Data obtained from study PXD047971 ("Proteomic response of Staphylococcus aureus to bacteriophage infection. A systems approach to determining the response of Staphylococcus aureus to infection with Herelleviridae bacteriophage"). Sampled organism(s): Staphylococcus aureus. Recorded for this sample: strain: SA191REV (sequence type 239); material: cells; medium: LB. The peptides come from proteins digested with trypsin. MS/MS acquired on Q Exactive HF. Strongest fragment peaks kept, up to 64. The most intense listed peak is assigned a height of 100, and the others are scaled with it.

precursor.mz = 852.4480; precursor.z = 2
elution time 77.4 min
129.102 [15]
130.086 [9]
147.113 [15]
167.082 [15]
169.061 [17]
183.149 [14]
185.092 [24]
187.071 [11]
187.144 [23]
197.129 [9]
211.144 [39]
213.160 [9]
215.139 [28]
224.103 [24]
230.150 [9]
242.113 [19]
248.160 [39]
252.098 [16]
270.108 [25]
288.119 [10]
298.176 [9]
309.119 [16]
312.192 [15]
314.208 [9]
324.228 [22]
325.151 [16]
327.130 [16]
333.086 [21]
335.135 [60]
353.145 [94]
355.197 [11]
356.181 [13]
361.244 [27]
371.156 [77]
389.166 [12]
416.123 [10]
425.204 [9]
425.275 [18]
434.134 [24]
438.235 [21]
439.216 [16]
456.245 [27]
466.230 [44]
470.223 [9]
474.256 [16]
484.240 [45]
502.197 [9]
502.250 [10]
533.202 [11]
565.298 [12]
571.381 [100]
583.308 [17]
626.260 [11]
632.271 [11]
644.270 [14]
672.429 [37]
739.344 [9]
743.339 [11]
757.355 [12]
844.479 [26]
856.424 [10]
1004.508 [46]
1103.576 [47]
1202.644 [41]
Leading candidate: EGTTIVVC[+57.0215]GDTPLITK (99%)
Mods: carbamidomethylation on C8; Formula: C73H126N18O26S; Monoisotopic mass: 1702.8811 Da; Mass error: +0.2 ppm; Protein: Bifunctional protein GlmU (glmU, Q99WA4); Organism: Staphylococcus aureus; Order not fixed by the main ion series: E1-G2, G9-D10, P12-L13
Fragment matches: 571.38 -> y5; 371.16 -> b4-H2O; 1103.58 -> y10; 1004.51 -> y9; 484.24 -> b5-H2O; 1202.64 -> y11; 248.16 -> y2; 211.14 -> PL internal; 672.43 -> y6; 215.14 -> TI internal; 361.24 -> y3; 844.48 -> y8; 270.11 -> b3-H2O; 434.13 -> C[+57.0215]GDT internal; 187.14 -> TI-CO internal; 324.23 -> PLI internal; 333.09 -> C[+57.0215]GD internal; 425.28 -> TPLI internal; 583.31 -> b6-H2O; 169.06 -> b2-H2O; 474.26 -> a5; 147.11 -> y1; 312.19 -> TPL internal; 129.10 -> y1-H2O; 183.15 -> PL-CO internal; 389.17 -> b4; 187.07 -> b2; 288.12 -> b3; 502.25 -> b5; 213.16 -> IV internal; 197.13 -> TI-H2O internal; 230.15 -> y2-H2O; 130.09 -> y1-NH3; 314.21 -> TIV internal